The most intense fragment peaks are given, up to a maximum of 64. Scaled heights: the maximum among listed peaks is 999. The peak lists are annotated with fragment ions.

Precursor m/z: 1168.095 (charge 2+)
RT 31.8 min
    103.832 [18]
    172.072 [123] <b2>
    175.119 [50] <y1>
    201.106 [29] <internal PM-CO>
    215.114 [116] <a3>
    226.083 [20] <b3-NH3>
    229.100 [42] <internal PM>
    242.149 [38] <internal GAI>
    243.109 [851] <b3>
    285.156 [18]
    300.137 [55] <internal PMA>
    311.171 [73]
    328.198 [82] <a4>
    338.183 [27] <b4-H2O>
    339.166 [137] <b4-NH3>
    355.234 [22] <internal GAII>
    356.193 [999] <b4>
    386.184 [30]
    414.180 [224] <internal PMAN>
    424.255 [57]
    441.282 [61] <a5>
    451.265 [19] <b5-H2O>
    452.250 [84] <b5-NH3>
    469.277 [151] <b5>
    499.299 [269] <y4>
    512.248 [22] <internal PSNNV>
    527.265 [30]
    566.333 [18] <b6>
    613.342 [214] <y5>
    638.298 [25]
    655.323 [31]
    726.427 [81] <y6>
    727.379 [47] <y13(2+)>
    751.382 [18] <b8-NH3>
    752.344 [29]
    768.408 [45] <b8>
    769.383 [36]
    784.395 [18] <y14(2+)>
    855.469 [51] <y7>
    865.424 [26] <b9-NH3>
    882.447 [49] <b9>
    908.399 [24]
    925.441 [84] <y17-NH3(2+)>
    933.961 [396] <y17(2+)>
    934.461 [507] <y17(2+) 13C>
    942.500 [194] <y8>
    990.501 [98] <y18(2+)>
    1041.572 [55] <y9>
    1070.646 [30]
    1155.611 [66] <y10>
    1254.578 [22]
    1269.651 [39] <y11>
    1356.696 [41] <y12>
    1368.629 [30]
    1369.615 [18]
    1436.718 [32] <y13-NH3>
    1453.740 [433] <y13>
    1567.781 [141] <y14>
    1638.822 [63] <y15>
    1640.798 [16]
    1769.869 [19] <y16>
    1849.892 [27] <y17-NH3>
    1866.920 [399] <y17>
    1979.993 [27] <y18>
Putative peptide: NGAIIPMANPSNNVSEINPNLR (99%)
Modifications: none
Theoretical neutral mass: 2334.1750 Da
Explained intensity: 93%
Protein's organism: Akkermansia muciniphila
Neutral mass: 2334.175 Da

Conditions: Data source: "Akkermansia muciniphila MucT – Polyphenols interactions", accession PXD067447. Organism of origin: Akkermansia muciniphila ATCC BAA-835. The sample: strain: MucT (ATCC BAA-835); material: cells; medium: basal medium; treatment: vehicle control; time: 12 h. Protein cleavage by trypsin. Instrument: Orbitrap Exploris 480, HCD.